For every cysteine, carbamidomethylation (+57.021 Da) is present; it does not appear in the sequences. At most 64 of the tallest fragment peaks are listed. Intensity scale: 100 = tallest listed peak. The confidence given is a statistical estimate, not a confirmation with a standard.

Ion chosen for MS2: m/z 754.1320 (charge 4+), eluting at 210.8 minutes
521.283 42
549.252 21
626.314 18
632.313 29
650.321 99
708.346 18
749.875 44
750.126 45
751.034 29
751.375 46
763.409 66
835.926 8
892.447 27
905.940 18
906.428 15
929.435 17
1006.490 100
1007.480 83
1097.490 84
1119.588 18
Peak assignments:
| m/z | ion |
|---|---|
| 521.28 | y(4) |
| 650.32 | y(5) +E |
| 763.41 | y(6) +I |
| 892.45 | y(7) +E |
| 1006.49 | y(8) +N |
| 1119.59 | y(9) +L |
| 905.94 | y(15)^2 |
| 835.93 | b(14)^2 |
| 632.31 | b(16)^3 +HS |
| 751.03 | b(19)^3 +LNE |
| 749.88 | precursor-NH3^4 |
| 750.13 | precursor-NH3^4 13C |
| 751.38 | b(19)^3 13C |
Plausible peptides:
* KLATQALYQWHMAQHSLNEIEAQFR (90%)
Measured neutral mass: 3012.499 Da

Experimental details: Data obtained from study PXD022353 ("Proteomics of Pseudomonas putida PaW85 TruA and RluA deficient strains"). The biological material was derived from Pseudomonas putida KT2440. Protein digestion was performed with trypsin. The instrument in this experiment was LTQ Orbitrap XL.